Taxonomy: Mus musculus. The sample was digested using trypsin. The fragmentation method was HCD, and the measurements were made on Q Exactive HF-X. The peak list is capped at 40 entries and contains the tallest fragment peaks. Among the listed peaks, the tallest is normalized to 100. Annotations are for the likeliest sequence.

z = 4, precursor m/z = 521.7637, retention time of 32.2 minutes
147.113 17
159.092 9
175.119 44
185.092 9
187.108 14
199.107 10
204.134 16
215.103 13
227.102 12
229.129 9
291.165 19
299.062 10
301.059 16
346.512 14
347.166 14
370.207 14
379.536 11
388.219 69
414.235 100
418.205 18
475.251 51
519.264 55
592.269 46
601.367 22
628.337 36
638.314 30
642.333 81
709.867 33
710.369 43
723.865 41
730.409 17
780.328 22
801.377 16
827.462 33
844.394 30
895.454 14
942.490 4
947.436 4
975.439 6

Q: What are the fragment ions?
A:
147.113,y1
185.092,int(SP)
187.108,y2-NH3
204.134,y2
215.103,int(DV)
291.165,y3
346.512,b10 3+
370.207,y4-H2O
379.536,b11 3+
388.219,y4
475.251,y5
519.264,b10 2+
638.314,y6
642.333,b12 2+
723.865,b13 2+
801.377,y7

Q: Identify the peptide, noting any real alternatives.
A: RSGLSAGHRDVFYYSPSGK
Confidence in the match: 0.99
Next best: none close

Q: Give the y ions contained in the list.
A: y1, y2, y3, y4, y5, y6 and y7.